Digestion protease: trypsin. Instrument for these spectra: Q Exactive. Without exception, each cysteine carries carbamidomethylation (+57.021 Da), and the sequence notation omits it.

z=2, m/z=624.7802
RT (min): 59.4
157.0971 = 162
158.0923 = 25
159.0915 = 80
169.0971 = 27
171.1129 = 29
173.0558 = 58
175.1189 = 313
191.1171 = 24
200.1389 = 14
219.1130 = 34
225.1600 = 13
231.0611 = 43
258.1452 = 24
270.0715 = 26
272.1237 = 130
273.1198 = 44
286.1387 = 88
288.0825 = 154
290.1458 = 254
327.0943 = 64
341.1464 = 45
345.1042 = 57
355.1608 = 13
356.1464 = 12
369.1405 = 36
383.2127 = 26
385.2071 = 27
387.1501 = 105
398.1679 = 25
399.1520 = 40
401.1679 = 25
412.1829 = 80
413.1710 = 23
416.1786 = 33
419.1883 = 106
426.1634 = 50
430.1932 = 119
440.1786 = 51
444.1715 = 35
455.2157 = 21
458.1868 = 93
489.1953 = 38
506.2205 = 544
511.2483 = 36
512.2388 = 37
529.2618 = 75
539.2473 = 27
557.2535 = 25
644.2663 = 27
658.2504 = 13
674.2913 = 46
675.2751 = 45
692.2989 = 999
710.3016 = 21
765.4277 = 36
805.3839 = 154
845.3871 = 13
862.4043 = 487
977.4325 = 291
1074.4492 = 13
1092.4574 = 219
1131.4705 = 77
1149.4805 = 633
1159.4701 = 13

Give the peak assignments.
175.1189: y1 +R, 290.1458: y2 +D, 419.1883: y3 +E, 506.2205: y4 +S, 692.2989: y5 +W, 805.3839: y6 +L, 862.4043: y7 +G, 977.4325: y8 +D, 1092.4574: y9 +D, 1149.4805: y10 +G, 157.0971: b2 +VG, 272.1237: b3 +D, 387.1501: b4 +D, 444.1715: b5 +G, 557.2535: b6 +L, 158.0923: y1-NH3, 273.1198: y2-NH3, 489.1953: y4-NH3, 674.2913: y5-H2O, 675.2751: y5-NH3, 1131.4705: y10-H2O, 369.1405: b4-H2O, 426.1634: b5-H2O, 539.2473: b6-H2O, 416.1786: a5, 529.2618: a6, 171.1129: internal-GL, 173.0558: internal-GD, 231.0611: internal-DD, 286.1387: internal-DGL, 288.0825: internal-GDD, 345.1042: internal-GDDG, 401.1679: internal-DDGL, 159.0915: imm. W

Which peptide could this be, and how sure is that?
1) VGDDGLWSEDR | almost certain

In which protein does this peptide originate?
Nitrite oxidoreductase beta subunit (nxrB, U6BKS5), residues 272 to 282.

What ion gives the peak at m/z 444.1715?
m/z 444.1715 is b5: the first 5 residues (VGDDG), charge 1+.